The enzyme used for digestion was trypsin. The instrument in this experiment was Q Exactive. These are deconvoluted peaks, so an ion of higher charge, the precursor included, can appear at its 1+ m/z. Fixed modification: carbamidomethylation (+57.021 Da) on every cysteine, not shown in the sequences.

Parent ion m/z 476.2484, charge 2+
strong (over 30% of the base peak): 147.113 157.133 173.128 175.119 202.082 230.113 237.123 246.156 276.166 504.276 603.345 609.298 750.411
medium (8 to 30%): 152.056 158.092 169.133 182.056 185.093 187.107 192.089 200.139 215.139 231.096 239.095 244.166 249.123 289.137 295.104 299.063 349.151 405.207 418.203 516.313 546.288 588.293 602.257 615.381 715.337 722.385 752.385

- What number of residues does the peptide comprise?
  It contains 8 residues.

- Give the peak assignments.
  y1 at 175.119; y2 at 276.166; y3 at 405.207; y4 at 504.276; y5 at 603.345; y6 at 750.411; b2 at 202.082; b3 at 349.151; y1-NH3 at 158.092

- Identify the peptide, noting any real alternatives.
  #1 SNFVVETR, 99%

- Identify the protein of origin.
  Calponin-homology (CH) domain-containing protein (fln-2, D0VWL6), residues 3465 to 3472.

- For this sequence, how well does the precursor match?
  Theory gives m/z 476.2483; the error is then +0.1 ppm.